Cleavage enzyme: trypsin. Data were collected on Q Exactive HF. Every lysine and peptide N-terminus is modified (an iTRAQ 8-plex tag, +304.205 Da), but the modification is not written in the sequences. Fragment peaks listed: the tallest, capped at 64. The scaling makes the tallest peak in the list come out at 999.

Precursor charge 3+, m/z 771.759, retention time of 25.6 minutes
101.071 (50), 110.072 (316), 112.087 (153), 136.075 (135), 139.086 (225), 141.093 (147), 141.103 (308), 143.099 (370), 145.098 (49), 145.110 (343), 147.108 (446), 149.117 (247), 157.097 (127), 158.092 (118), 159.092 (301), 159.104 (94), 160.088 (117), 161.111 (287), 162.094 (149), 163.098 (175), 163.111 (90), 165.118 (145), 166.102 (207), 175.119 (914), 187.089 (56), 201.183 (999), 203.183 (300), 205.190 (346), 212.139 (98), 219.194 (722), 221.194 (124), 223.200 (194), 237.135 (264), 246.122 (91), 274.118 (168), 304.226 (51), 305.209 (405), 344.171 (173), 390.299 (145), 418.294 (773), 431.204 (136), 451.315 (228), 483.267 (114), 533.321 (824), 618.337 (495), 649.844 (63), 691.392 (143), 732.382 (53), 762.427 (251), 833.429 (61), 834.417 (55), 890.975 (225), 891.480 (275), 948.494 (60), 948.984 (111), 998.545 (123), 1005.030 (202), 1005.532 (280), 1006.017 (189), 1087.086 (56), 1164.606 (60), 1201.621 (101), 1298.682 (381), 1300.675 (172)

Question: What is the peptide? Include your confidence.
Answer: LDTGAPRPPATVTNAVSWR
Match probability: 0.99
Alternative assignments: nothing close

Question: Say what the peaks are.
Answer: immonium R-NH3 (112.087) | y1-NH3 (158.092) | immonium W (159.092) | y1 (175.119) | y2-NH3 (344.171) | a1 (390.299) | b1 (418.294) | y3-NH3 (431.204) | b2 (533.321) | y5 (618.337) | y12^2 (649.844) | b4 (691.392) | y6 (732.382) | b5 (762.427) | y7 (833.429) | y17^2 (890.975) | y17^2+i (891.480) | y18^2 (948.494) | b7-NH3 (998.545) | y11 (1201.621) | y12 (1298.682)